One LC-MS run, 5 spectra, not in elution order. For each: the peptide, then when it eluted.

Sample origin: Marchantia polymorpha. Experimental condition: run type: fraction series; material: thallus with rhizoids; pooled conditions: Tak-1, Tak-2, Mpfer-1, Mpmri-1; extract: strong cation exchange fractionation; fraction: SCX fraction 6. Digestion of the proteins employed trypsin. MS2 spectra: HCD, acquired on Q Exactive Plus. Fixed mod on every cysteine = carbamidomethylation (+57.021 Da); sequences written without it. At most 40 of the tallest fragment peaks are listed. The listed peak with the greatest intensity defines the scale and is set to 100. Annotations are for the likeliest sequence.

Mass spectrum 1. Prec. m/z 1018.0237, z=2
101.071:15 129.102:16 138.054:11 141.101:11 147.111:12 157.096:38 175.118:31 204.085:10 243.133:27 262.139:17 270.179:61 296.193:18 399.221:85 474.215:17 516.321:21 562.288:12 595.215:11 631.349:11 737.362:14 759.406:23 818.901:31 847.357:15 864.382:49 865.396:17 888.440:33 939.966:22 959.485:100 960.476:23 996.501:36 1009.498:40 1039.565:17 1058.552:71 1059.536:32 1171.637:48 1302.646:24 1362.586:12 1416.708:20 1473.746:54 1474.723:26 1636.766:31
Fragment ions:
959.485  y8
399.221  b3
1058.552  y9
270.179  b2
1473.746  y13
864.382  b7
1171.637  y10
1009.498  prec-NH3++
157.096  b1
888.440  y7
175.118  y1
818.901  y14++
243.133  LE internal
759.406  y6
939.966  y16++
516.321  y4
1416.708  y12
129.102  a1
101.071  Imm-Q
847.357  b7-NH3
737.362  y13++
562.288  b4
631.349  y5
Call: [Carbamyl]-LLEYGNMLVAEQDNVKR [0.90]
RT: 92.3 min

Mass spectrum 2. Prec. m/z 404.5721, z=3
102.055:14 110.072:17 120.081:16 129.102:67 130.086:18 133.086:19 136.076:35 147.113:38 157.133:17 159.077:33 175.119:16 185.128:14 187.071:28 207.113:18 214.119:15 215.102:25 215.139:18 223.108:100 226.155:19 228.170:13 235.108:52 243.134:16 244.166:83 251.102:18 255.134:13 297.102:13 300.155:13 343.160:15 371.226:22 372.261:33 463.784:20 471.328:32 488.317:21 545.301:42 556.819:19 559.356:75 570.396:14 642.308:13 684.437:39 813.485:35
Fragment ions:
244.166  y2
129.102  y1-H2O
684.437  y6
147.113  y1
813.485  y7
372.261  y3
471.328  y4
215.102  b2
463.784  y8++
556.819  y10++
226.155  y2-H2O
130.086  y1-NH3
343.160  ENV internal
102.055  Imm-E
570.396  y5
642.308  b6
300.155  N[Deamidated]AL internal
Call: VN[Deamidated]ALENVVKPK [0.98]
RT: 48.4 min

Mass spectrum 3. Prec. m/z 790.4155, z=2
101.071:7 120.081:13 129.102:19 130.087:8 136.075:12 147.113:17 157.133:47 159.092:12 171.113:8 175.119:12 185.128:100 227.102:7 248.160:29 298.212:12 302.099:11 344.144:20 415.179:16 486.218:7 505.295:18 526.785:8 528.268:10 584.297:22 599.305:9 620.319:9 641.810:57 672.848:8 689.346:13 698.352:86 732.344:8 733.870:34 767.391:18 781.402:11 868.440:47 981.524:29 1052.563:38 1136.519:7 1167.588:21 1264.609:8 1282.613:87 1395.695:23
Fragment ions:
185.128  b2
1282.613  y11
698.352  y12++
641.810  y11++
868.440  y7
157.133  a2
1052.563  y9
733.870  y13++
248.160  y2
981.524  y8
1395.695  y12
584.297  y10++
1167.588  y10
344.144  LN[Deamidated]D internal
129.102  y1-H2O
505.295  y4
767.391  y6
147.113  y1
415.179  ALN[Deamidated]D internal
120.081  Imm-F
689.346  y12-H2O++
298.212  b3
781.402  prec-H2O++
302.099  N[Deamidated]DA internal
528.268  b5
620.319  y5
599.305  b6
130.087  y1-NH3
526.785  y9++
1264.609  y11-H2O
Call: LALN[Deamidated]DALTFDKETK [0.99]
RT: 74.0 min

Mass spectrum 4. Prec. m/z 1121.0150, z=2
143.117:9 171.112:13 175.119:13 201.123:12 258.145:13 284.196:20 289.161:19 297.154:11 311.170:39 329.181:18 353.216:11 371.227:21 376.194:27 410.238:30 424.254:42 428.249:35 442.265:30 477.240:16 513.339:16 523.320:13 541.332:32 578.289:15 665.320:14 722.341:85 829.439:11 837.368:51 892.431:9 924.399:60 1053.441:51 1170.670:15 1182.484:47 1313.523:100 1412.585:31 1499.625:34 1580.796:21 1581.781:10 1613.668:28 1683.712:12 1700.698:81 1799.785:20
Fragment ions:
1313.523  y13
722.341  y8
1700.698  y17
924.399  y10
837.368  y9
1053.441  y11
1182.484  y12
424.254  b5-H2O
1499.625  y15
541.332  b6
1412.585  y14
442.265  b5
1613.668  y16
376.194  y4
371.227  b4
284.196  b3
289.161  y3
513.339  a6
477.240  y5
578.289  y6
665.320  y7
523.320  b6-H2O
171.112  b2
258.145  SAV internal
175.119  y1
201.123  IS internal
829.439  b9
353.216  b4-H2O
143.117  a2
Call: GLISAVSNSVMEESN[Deamidated]GSTTSGGR [0.99]
RT: 79.3 min

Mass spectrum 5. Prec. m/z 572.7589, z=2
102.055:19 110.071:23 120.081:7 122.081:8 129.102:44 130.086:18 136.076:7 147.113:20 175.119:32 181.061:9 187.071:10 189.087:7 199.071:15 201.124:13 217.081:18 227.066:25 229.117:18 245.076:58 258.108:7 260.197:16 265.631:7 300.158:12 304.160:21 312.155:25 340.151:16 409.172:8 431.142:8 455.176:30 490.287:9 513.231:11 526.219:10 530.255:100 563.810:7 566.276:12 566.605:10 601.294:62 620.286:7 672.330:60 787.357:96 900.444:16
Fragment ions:
530.255  y4
787.357  y7
601.294  y5
672.330  y6
245.076  b2
175.119  y1
455.176  b4-H2O
227.066  b2-H2O
304.160  y2
102.055  a1
229.117  DI internal
217.081  a2
900.444  y8
340.151  b3-H2O
201.124  DI-CO internal
513.231  y4-NH3
187.071  DA internal
258.108  DAA internal
Call: EDIDAAPEER [0.99]
RT: 31.0 min